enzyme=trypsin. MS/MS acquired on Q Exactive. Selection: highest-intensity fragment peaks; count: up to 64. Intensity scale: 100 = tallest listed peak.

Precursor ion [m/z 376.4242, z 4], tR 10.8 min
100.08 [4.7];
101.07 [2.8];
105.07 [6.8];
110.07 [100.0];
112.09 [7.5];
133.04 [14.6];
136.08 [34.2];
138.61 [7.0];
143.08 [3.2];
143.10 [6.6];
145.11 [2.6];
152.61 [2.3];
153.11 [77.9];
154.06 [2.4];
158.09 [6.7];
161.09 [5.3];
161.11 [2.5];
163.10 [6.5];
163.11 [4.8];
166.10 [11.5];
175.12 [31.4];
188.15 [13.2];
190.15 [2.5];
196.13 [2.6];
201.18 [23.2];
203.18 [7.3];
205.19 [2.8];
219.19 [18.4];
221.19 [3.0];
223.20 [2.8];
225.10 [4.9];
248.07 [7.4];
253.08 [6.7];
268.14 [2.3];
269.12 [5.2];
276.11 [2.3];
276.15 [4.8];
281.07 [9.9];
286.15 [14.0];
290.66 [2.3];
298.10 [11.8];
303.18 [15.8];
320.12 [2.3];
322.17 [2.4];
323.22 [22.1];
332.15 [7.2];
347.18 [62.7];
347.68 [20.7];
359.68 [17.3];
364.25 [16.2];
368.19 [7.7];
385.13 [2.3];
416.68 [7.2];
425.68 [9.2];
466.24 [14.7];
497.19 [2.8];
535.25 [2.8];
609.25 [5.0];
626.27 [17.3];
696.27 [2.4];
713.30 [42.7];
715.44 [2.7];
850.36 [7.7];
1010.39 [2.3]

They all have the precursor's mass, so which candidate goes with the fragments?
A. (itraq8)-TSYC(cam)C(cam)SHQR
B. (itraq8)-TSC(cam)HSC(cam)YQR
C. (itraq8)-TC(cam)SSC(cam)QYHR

The answer is (itraq8)-TSC(cam)HSC(cam)YQR, option B.

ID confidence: secure, 99%
Assigned peaks: y1 at 175.12, y2 at 303.18, y3 at 466.24, y4 at 626.27, y5 at 713.30, y6 at 850.36, y6++ at 425.68, y7 at 1010.39, y1-NH3 at 158.09, y2-NH3 at 286.15, y4-NH3 at 609.25, y5-NH3 at 696.27, y6-H2O++ at 416.68, y7-NH3++ at 497.19, internal HS at 225.10, internal SC(cam) at 248.07, internal C(cam)H at 298.10, internal SC(cam)H at 385.13, Q immonium at 101.07, H immonium at 110.07, R-NH3 immonium at 112.09, C(cam) immonium at 133.04, Y immonium at 136.08